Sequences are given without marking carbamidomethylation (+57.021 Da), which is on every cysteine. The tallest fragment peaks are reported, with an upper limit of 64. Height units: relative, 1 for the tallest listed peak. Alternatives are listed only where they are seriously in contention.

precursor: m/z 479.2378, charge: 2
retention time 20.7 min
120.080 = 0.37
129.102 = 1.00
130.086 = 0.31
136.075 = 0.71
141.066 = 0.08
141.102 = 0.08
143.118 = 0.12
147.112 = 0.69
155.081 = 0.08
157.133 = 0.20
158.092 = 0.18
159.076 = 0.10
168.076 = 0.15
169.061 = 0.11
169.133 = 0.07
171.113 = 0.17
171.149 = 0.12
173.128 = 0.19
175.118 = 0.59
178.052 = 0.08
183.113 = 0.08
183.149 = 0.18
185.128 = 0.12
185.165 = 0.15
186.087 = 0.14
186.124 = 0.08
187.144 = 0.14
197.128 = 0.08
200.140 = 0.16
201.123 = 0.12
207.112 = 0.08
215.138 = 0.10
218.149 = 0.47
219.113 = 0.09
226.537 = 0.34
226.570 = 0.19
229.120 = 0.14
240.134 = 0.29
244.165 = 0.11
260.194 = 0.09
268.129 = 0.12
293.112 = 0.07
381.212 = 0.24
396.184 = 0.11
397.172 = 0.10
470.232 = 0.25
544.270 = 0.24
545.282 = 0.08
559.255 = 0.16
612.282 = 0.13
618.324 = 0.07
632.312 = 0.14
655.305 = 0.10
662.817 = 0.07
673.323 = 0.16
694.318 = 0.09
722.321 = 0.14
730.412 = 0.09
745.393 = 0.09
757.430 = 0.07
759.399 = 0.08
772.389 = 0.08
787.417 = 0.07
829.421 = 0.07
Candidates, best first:
1. QGVEYYAK: very strong, 99%
Mods: none; Chemical formula: C44H64N10O14; Share of listed intensity explained: 53%; Bonds covered: 7 of 7; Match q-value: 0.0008; Residues the ladder does not order: none
Interpreted peaks: y1-H2O (129.10), y1-NH3 (130.09), imm. Y (136.08), y1 (147.11), a2 (158.09), b2-H2O (168.08), b2-NH3 (169.06), b2 (186.09), y2-H2O (200.14), y2-NH3 (201.12), y2 (218.15), internal-VE (229.12), b3-NH3 (268.13), internal-EY (293.11), y3 (381.21), b4-H2O (396.18), b4-NH3 (397.17), p-H2O^2 (470.23), y4 (544.27), b5-H2O (559.26), y5-H2O (655.31), y5 (673.32), b6-H2O (722.32), y6 (772.39), y7 (829.42)

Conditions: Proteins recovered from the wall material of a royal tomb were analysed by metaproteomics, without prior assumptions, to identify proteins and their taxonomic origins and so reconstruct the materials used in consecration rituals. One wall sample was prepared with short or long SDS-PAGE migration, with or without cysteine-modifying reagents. Sample details: material: tomb wall material. enzyme=trypsin. Spectra from Orbitrap Exploris 480.